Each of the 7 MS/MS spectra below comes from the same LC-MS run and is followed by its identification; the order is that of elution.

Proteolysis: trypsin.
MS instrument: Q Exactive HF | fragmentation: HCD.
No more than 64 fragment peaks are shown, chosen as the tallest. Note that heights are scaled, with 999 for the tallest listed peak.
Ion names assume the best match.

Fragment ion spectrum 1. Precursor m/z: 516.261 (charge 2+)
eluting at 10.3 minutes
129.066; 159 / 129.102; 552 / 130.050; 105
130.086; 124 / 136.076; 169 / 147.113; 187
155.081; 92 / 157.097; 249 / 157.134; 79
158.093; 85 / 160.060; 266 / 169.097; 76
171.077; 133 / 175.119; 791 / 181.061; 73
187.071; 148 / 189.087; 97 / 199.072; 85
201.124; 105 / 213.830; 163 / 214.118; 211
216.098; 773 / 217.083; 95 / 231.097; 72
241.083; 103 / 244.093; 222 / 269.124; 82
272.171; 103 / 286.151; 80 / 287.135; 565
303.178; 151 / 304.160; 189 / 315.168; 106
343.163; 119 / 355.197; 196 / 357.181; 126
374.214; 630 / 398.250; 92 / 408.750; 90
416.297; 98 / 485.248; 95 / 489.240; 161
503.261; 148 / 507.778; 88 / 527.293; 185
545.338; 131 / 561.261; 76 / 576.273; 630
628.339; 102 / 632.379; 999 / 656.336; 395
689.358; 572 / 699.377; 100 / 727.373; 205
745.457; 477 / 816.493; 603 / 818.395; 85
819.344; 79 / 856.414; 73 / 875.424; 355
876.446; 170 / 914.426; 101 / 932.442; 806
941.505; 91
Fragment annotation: 175.12 is y1; 303.18 is y3; 374.21 is y4; 489.24 is y5; 576.27 is y6; 689.36 is y7; 818.40 is y8; 875.42 is y9; 932.44 is y10; 157.10 is b2; 214.12 is b3; 343.16 is b4; 158.09 is y1-NH3; 286.15 is y3-NH3; 914.43 is y10-H2O; 129.10 is a2; 315.17 is a4; 244.09 is GGE internal
Proposed peptide: VGGELSDAGAR (high)
Likely also present: TNAISEIKR [z=2] - 216.10 is b2; 287.14 is b3; 416.30 is y3; 545.34 is y4; 745.46 is y6; 816.49 is y7

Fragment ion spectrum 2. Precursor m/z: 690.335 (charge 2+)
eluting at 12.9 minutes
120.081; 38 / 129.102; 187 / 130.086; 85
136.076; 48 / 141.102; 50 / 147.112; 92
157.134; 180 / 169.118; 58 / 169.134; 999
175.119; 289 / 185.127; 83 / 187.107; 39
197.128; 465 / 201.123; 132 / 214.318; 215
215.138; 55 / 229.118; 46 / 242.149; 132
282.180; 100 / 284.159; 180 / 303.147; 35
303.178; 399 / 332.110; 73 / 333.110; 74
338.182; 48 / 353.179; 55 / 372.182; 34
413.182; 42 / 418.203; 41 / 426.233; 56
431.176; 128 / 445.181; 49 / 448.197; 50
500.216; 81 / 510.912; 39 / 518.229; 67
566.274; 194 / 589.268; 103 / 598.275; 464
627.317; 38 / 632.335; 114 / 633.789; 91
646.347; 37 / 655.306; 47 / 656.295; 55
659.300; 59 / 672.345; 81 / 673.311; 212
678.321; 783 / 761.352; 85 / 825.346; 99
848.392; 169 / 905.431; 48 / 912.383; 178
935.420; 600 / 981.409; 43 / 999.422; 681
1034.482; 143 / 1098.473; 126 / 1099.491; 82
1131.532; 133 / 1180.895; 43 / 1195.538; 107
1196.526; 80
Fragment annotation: 175.12 is y1; 303.18 is y3; 418.20 is y4; 678.32 is y6; 825.35 is y7; 413.18 is y7^2; 912.38 is y8; 999.42 is y9; 500.22 is y9^2; 1098.47 is y10; 1195.54 is y11; 598.28 is y11^2; 633.79 is y12^2; 185.13 is b2; 282.18 is b3; 761.35 is y7-CH4SO; 848.39 is y8-CH4SO; 935.42 is y9-CH4SO; 981.41 is y9-H2O; 1034.48 is y10-CH4SO; 566.27 is y11-CH4SO^2; 589.27 is y11-H2O^2; 157.13 is a2; 169.13 is PV-CO internal; 187.11 is VS internal; 197.13 is PV internal; 284.16 is PVS internal; 518.23 is PVSSM(ox) internal; 136.08 is imm(Y)
Proposed peptide: LAPVSSM(ox)PYDGAR (high)

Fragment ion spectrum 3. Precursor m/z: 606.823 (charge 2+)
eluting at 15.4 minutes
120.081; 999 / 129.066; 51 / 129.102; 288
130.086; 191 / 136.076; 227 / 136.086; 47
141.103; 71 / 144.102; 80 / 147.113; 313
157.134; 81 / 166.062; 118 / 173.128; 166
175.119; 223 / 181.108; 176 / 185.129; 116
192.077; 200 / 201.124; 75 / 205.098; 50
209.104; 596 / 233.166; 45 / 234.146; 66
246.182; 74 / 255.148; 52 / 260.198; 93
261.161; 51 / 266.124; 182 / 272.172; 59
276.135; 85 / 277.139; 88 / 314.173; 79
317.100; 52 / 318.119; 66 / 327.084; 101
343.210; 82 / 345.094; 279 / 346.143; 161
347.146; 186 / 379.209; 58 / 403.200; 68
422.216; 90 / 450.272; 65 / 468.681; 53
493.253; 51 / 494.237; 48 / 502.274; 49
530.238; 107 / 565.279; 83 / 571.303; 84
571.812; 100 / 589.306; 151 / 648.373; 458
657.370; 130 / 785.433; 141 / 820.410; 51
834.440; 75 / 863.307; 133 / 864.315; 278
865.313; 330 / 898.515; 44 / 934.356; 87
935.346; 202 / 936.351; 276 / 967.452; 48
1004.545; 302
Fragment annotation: 147.11 is y1; 246.18 is y2; 450.27 is y4; 648.37 is y6; 834.44 is y8; 1004.55 is y10; 571.30 is y11^2; 209.10 is b2; 266.12 is b3; 379.21 is b4; 565.28 is b6; 967.45 is b10; 129.10 is y1-H2O; 130.09 is y1-NH3; 181.11 is a2; 403.20 is PTGF internal; 120.08 is imm(F)
Proposed peptide: AHGLADPTGFVK (high)

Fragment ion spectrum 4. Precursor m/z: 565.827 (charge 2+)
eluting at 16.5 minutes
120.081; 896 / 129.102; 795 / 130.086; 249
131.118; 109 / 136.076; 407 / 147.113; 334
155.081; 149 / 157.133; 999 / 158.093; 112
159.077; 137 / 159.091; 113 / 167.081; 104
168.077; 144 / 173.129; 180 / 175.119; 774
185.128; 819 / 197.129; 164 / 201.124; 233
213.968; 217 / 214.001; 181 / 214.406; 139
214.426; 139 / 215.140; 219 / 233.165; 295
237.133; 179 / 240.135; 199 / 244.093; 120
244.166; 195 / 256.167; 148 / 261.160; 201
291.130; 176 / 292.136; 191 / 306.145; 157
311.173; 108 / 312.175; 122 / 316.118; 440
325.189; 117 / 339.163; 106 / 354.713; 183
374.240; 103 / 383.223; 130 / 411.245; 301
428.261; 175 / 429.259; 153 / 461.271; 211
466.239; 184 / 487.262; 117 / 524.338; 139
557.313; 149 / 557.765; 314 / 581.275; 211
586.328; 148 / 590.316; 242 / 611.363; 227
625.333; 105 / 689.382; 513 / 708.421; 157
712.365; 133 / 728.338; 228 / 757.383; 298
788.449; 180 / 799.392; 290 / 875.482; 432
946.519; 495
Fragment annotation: 147.11 is y1; 374.24 is y4; 461.27 is y5; 590.32 is y6; 689.38 is y7; 788.45 is y8; 875.48 is y9; 946.52 is y10; 185.13 is b2; 256.17 is b3; 129.10 is y1-H2O; 130.09 is y1-NH3; 325.19 is b4-H2O; 157.13 is a2; 557.31 is precursor-NH3^2
Proposed peptide: ALASVVESAGVK (high)

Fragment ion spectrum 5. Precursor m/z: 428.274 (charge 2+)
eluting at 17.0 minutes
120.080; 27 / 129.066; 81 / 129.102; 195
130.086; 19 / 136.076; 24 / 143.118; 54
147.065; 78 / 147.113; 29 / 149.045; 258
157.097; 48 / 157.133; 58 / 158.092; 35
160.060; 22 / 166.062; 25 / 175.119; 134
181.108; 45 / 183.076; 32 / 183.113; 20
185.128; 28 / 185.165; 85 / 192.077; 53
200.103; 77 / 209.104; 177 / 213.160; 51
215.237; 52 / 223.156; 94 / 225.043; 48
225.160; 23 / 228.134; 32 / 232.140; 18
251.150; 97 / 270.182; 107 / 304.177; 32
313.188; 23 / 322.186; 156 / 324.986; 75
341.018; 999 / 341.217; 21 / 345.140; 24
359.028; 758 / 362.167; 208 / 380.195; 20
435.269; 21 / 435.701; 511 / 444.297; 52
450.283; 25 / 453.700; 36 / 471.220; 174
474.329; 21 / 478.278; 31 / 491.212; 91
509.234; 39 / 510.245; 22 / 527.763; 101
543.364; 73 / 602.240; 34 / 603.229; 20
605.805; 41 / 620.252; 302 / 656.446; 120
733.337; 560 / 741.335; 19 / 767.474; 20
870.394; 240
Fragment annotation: 175.12 is y1; 232.14 is y2; 444.30 is y4; 543.36 is y5; 656.45 is y6; 200.10 is b2; 313.19 is b3; 158.09 is y1-NH3; 767.47 is y7-NH3; 183.08 is b2-NH3
Proposed peptide: AQLVVLGR (fairly high)

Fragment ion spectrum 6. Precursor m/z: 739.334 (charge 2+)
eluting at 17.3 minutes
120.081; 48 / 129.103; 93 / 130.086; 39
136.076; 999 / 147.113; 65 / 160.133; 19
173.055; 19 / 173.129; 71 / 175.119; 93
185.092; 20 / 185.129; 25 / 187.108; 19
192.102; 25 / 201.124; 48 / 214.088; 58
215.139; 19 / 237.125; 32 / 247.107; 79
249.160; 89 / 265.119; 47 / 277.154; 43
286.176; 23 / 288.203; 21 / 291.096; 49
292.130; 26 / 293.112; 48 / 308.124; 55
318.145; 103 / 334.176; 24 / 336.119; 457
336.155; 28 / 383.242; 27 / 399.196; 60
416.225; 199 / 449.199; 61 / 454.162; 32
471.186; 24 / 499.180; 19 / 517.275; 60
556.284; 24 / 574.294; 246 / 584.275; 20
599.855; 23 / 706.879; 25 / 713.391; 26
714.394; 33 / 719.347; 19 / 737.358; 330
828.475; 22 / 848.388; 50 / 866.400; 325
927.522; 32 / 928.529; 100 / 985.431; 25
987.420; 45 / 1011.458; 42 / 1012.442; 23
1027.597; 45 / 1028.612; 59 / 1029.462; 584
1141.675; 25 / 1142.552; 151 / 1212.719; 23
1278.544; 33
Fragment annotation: 175.12 is y1; 416.23 is y4; 517.28 is y5; 574.29 is y6; 737.36 is y7; 866.40 is y8; 1029.46 is y9; 1142.55 is y10; 173.06 is b2; 336.12 is b3; 449.20 is b4; 399.20 is y4-NH3; 556.28 is y6-H2O; 719.35 is y7-H2O; 848.39 is y8-H2O; 1011.46 is y9-H2O; 1012.44 is y9-NH3; 308.12 is a3; 185.09 is PS internal; 249.16 is YI-CO internal; 277.15 is YI internal; 293.11 is YE internal; 334.18 is GYI internal; 136.08 is imm(Y)
Proposed peptide: DGYIYEYGTPSGR (high)
Likely also present: YTALVTLTTQHVK [z=2] - 147.11 is y1; 265.12 is b2; 336.16 is b3; 383.24 is y3; 713.39 is y6; 927.52 is y8

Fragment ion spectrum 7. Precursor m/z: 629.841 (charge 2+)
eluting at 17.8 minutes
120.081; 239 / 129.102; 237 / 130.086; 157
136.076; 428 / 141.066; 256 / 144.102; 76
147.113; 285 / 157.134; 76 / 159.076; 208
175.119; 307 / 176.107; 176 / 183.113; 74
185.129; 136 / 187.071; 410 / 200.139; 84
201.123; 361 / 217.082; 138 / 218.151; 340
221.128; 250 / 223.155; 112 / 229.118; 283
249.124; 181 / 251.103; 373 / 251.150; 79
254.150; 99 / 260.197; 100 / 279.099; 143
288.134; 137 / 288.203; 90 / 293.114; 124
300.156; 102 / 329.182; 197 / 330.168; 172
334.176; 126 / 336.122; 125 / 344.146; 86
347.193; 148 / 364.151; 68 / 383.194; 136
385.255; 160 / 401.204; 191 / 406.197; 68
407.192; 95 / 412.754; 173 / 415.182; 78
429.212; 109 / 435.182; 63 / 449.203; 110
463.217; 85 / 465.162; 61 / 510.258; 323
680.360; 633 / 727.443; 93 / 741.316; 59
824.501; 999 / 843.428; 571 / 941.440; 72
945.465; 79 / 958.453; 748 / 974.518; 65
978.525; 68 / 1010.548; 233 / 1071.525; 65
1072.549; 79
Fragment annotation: 175.12 is y1; 288.20 is y2; 385.26 is y3; 727.44 is y7; 824.50 is y8; 412.75 is y8^2; 249.12 is b2; 288.13 is b3-H2O; 221.13 is a2; 120.08 is imm(F)
Proposed peptide: FTGEPGSVVPLR (high)
Likely also present: ADIDYGLYEAK [z=2] - 147.11 is y1; 187.07 is b2; 218.15 is y2; 300.16 is b3; 347.19 is y3; 415.18 is b4; 510.26 is y4; 680.36 is y6; 843.43 is y7; 958.45 is y8